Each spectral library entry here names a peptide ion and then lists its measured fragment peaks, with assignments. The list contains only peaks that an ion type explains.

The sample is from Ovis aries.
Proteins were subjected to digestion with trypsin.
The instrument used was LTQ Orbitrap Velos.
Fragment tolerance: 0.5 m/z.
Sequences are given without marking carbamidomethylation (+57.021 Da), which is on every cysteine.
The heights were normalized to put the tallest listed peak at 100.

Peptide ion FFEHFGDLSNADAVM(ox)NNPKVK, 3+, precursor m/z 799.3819
(846.43, 100)(y7) (918.73, 70)(y17(2+)) (708.39, 64)(b5) (945.64, 62)(y8) (880.46, 60)(b7)
(267.07, 58)(a2) (847.49, 55)(y7 iso1) (845.17, 54)(y16(2+)) (699.44, 51)(y6) (471.43, 51)(y4)
(1016.70, 40)(y9) (585.39, 30)(y5) (1131.63, 28)(y10) (946.57, 26)(y8 iso1) (633.29, 26)(b11(2+))
(680.43, 24)(a5) (561.26, 24)(b4) (1080.54, 24)(b9) (1132.67, 24)(y10 iso1) (993.65, 22)(b8)
(709.48, 21)(b5 iso1) (986.94, 21)(y18(2+)) (702.52, 20)(y13(2+)) (472.39, 19)(y4 iso1) (700.54, 19)(y6 iso1)
(659.18, 17)(y12(2+)) (1017.64, 16)(y9 iso1) (1380.78, 16)(b12) (1051.71, 15)(y19(2+))
Posterior probability: 99%

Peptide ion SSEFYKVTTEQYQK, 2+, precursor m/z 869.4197
(996.60, 100)(y8) (897.56, 91)(y7) (1124.73, 62)(y9) (796.44, 39)(y6) (898.48, 37)(y7 iso1)
(841.47, 34)(b7) (997.68, 30)(y8 iso1) (1172.66, 24)(b10) (942.59, 24)(b8) (614.30, 20)(b5)
(438.25, 17)(y3) (1125.81, 16)(y9 iso1) (566.46, 14)(y4) (823.58, 12)(b7-H2O) (549.38, 12)(y4-NH3)
(695.32, 10)(y5) (943.54, 9)(b8 iso1) (1107.63, 9)(y9-NH3) (1463.81, 9)(b12) (596.30, 9)(b5-H2O)
(797.48, 9)(y6 iso1) (451.19, 9)(b4) (586.40, 8)(a5) (1300.82, 8)(b11) (742.54, 8)(b6)
(1173.71, 7)(b10 iso1) (1464.75, 7)(b12 iso1) (824.70, 7)(b7-H2O iso1)
Posterior probability: 99%

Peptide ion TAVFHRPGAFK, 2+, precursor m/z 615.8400
(519.31, 100)(y5) (812.52, 96)(y7) (675.46, 79)(y6) (712.44, 71)(b6) (959.64, 67)(y8)
(480.42, 51)(y8(2+)) (272.08, 44)(b3) (813.52, 41)(y7 iso1) (676.49, 37)(y6 iso1) (556.34, 31)(b5)
(520.39, 30)(y5 iso1) (960.56, 22)(y8 iso1) (538.32, 22)(b5-H2O) (713.39, 21)(b6 iso1) (294.14, 21)(y2)
(1058.65, 15)(y9) (557.38, 13)(b5 iso1) (391.23, 13)(a4) (406.88, 12)(y7(2+))
Posterior probability: 99%

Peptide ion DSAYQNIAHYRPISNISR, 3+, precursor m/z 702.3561
(771.17, 100)(y13(2+)) (765.50, 76)(b13(2+)) (657.62, 72)(y11(2+)) (786.52, 66)(y7) (916.85, 60)(y15(2+))
(834.97, 57)(y14(2+)) (622.06, 52)(y10(2+)) (256.05, 39)(b3-H2O) (553.54, 32)(y9(2+)) (952.37, 31)(y16(2+))
(713.84, 25)(y12(2+)) (863.23, 22)(b8) (274.08, 21)(b3) (1000.57, 20)(b9) (792.39, 13)(b7)
(635.26, 13)(y16(3+)) (565.34, 13)(b5) (787.51, 12)(y7 iso1) (375.22, 10)(y3)
Posterior probability: 99%

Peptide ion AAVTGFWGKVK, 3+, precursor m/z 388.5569
(511.47, 100)(y9(2+)) (143.01, 38)(b2) (461.93, 38)(y8(2+)) (115.03, 19)(a2) (546.98, 18)(y10(2+))
(242.20, 12)(b3) (343.12, 10)(b4) (411.49, 10)(y7(2+)) (147.02, 7)(y1) (431.29, 6)(y4)
(120.12, 5)(Imm-F) (617.39, 3)(y5) (246.12, 3)(y2) (309.15, 3)(y5(2+))
Posterior probability: 99%